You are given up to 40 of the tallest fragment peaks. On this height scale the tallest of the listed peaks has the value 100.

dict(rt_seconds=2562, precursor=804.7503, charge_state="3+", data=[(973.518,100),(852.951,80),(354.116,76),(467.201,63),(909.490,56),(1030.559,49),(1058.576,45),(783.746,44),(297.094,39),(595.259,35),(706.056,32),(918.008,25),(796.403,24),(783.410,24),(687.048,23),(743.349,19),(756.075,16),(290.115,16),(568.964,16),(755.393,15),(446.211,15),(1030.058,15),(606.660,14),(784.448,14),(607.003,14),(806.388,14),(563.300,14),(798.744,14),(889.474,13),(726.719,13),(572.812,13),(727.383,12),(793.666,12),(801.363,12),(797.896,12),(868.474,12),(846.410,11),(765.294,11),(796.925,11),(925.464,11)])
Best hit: AVPHPNVKPMAYANTLLQLGMM[Oxidation]
Certainty: fairly confident
Alternatives: none found
Modified residues: oxidation on M22
Elemental formula: C107H174N28O29S3
Explained intensity: 61%
Bond coverage: 6 of 21
Protein's organism: Mus musculus
Neutral mass: 2411.229 Da
Residues the ladder does not order: A1-T15, M21-M22
Fragment annotation:
- 973.518: b18^2
- 852.951: b16^2
- 354.116: y3
- 467.201: y4
- 909.490: b17^2
- 1058.576: b20^2
- 783.746: precursor-CH4SO^3 13C
- 297.094: y2
- 595.259: y5
- 796.403: b15^2
- 783.410: precursor-CH4SO^3
- 290.115: y3-CH4SO
- 1030.058: b19^2
- 563.300: b11-NH3^2
- 798.744: precursor-H2O^3

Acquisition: The sample was sourced from Mus musculus. Sample details: material: cerebellum; extract: endogenous peptide extract. The peptides were not produced by a protease digestion step. Spectra were acquired on timsTOF HT.